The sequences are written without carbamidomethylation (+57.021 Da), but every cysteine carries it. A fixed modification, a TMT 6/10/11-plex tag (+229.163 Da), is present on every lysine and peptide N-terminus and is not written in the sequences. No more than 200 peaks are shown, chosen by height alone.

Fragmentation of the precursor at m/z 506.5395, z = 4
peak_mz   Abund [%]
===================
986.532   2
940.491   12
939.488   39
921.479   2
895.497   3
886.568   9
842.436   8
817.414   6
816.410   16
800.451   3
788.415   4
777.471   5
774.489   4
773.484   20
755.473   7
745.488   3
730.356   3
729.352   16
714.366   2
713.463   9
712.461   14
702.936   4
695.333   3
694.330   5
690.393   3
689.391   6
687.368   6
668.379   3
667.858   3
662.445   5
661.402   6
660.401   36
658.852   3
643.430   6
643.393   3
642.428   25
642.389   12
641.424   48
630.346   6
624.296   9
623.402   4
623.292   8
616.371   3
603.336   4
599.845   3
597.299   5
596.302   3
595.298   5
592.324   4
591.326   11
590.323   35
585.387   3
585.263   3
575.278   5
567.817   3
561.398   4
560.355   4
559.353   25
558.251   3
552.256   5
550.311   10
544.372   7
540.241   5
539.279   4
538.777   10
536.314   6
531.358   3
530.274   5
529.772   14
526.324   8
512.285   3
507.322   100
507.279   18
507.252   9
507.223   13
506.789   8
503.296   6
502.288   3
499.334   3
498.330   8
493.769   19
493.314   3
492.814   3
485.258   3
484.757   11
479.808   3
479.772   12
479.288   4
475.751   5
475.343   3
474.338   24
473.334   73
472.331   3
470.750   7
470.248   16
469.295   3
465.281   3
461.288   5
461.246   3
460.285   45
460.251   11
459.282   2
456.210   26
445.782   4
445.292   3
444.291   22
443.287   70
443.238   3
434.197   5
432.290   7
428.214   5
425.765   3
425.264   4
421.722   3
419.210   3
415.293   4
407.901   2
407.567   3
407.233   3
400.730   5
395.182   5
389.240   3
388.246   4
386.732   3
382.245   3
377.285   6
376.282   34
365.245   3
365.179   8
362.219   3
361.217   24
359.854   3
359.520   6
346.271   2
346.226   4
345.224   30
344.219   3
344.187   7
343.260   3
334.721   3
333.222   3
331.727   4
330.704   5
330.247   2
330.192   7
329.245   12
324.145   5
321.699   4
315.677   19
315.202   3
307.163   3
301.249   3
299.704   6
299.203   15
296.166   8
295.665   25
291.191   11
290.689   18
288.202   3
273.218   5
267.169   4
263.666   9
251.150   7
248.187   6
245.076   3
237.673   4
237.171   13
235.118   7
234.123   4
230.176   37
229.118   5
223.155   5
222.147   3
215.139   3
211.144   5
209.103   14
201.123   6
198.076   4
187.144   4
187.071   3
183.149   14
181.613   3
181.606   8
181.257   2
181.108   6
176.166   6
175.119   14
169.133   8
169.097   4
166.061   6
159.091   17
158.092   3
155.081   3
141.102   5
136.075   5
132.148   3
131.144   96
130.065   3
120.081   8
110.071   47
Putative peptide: VNM[Oxidation]VADLWHAPAPK 0.99
Chemical formula: C87[13C]8H149N21[15N]2O23S | Precursor error: +8.0 ppm | Explained intensity: 33% | Backbone bonds with an ion: 10 of 13 | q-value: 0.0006 | Measured neutral mass: 2022.129 Da | Cleavage: one end was not made by the enzyme | Order not shown by the fragments: A5-W8
Explained peaks: 110.071 imm. H, 131.144 reporter, 132.148 reporter iso1, 159.091 imm. W, 237.171 y2++, 237.673 y2++ iso1, 301.249 a1, 329.245 b1, 330.247 b1 iso1, 376.282 y1, 377.285 y1 iso1, 415.293 a2, 425.264 y6++, 425.765 y6++ iso1, 443.287 b2, 444.291 b2 iso1, 445.292 b2 iso2, 473.334 y2, 474.338 y2 iso1, 475.343 y2 iso2, 502.288 precursor-NH3++++, 526.324 b3-CH4SO, 544.372 y3, 590.323 b3, 591.326 b3 iso1, 592.324 b3 iso2, 641.424 y4, 642.428 y4 iso1, 643.430 y4 iso2, 661.402 a4, 689.391 b4, 690.393 b4 iso1, 712.461 y5, 713.463 y5 iso1

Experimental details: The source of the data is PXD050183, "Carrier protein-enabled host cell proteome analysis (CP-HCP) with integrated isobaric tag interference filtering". Sampled organism(s): Escherichia coli. The sample: strain: DH5-alpha; material: cell lysate digest; medium: LB broth. Cleaved with trypsin. MS/MS on Orbitrap Fusion, fragmentation by HCD.